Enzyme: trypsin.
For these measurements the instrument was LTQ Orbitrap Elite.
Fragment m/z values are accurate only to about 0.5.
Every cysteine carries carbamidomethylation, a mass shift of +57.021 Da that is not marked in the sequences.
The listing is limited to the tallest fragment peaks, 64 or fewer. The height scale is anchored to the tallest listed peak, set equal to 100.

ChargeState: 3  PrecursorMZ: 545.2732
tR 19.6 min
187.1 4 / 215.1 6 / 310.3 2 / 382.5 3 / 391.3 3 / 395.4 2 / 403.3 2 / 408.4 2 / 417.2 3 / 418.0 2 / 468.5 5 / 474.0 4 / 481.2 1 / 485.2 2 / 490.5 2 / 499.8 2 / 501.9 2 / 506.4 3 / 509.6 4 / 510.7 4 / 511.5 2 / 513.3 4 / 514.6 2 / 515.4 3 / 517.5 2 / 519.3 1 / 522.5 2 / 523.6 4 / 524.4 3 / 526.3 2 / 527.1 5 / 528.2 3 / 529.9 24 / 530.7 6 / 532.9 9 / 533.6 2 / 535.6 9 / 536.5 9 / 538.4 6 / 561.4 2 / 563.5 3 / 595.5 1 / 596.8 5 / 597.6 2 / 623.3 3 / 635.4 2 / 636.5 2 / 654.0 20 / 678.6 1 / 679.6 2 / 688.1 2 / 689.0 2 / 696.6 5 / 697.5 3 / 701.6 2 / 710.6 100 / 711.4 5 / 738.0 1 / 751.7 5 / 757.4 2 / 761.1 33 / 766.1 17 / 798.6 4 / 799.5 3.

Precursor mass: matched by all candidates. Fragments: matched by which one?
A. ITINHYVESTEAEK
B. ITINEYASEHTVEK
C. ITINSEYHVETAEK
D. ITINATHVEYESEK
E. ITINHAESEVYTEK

D fits best.

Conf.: very strong
Fragment annotation:
- a2, 187.1
- b2, 215.1
- b5, 513.3
- y9^2, 561.4
- y10^2, 596.8
- b11^2, 636.5
- y11^2, 654.0
- y12^2, 710.6
- y13^2, 761.1